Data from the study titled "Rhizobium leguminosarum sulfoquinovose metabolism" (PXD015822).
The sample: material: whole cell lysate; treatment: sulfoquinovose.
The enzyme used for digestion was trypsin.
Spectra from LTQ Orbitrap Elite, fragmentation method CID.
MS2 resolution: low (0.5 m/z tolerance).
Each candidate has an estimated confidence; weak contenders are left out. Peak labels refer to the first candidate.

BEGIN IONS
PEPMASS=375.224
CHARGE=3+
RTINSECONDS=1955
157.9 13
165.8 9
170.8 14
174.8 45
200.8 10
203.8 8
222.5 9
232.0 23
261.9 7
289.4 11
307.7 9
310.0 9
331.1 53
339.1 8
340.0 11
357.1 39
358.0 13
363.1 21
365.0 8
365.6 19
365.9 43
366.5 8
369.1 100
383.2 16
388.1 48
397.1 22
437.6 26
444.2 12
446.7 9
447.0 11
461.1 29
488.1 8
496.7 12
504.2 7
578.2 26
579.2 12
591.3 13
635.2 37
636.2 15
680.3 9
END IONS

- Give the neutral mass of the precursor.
  1122.650 Da, from (m/z − 1.00728) × 3.

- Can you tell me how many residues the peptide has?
  The peptide is 11 residues long.

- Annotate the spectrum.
  174.8,y(1)
232.0,y(2)
331.1,y(3)
444.2,y(4)
261.9,b(5)²⁺
680.3,b(7)
397.1,b(8)²⁺
447.0,b(9)²⁺
504.2,b(5)-H2O
388.1,b(8)-H2O²⁺
369.1,prec-H2O³⁺

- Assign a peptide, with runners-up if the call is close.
  IAHSIGTLVGR
Certainty: very high